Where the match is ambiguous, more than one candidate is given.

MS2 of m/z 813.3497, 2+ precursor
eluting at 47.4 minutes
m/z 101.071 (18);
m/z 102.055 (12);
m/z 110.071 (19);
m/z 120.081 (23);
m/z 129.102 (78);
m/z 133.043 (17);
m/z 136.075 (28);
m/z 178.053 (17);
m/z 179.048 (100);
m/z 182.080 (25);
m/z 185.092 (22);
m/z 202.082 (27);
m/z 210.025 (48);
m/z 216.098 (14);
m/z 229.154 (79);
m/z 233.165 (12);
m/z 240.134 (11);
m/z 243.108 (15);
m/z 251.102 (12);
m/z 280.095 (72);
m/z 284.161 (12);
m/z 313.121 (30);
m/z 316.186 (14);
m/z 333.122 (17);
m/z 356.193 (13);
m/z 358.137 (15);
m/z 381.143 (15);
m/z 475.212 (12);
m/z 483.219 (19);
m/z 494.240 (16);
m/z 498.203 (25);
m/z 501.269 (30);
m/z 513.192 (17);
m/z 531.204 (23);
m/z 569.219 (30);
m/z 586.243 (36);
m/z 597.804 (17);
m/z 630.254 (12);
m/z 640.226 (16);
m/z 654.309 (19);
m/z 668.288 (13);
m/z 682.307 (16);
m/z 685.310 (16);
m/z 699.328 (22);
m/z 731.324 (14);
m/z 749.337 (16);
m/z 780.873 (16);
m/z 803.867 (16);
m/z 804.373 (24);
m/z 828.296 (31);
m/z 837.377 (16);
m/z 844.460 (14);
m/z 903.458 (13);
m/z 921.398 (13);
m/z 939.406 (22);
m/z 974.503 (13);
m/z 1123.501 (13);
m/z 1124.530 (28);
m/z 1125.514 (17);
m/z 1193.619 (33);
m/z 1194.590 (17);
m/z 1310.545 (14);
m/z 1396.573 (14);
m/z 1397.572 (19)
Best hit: LDDNQIVTSSGDTTC(+57.02)
Reliability: confident
Close rivals: none
Formula: C63H104N18O30S | Calculated monoisotopic mass: 1624.6886 Da | Protein match: Guanine nucleotide-binding protein G(I)/G(S)/G(T) subunit beta-1 (GNB1, P62873) | Residues: 152-166 | Organism: Homo sapiens | Measured neutral mass: 1624.685 Da | Termini: one end was not made by the enzyme
Peaks accounted for: 179.048 y1+; 280.095 y2+; 586.243 b5+; 828.296 y8+; 569.219 b5-NH3+; 699.328 b6+; 1397.572 y13+; 101.071 imm. Q; 133.043 imm. C(cam); 682.307 b6-NH3+; 640.226 y6+; 381.143 y3+; 358.137 internal DNQ; 356.193 internal NQI

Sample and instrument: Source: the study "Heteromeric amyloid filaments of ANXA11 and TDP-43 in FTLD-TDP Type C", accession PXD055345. The biological source of the sample is Homo sapiens. Recorded for this sample: material: prefrontal cortex, sarkosyl-insoluble filament extract; clinical group: FTLD-TDP type C; extract: sarkosyl-insoluble, chymotrypsin digest; fraction: 1. Proteins were subjected to digestion with chymotrypsin. Tandem mass spectra were obtained on Q Exactive Plus by means of HCD fragmentation.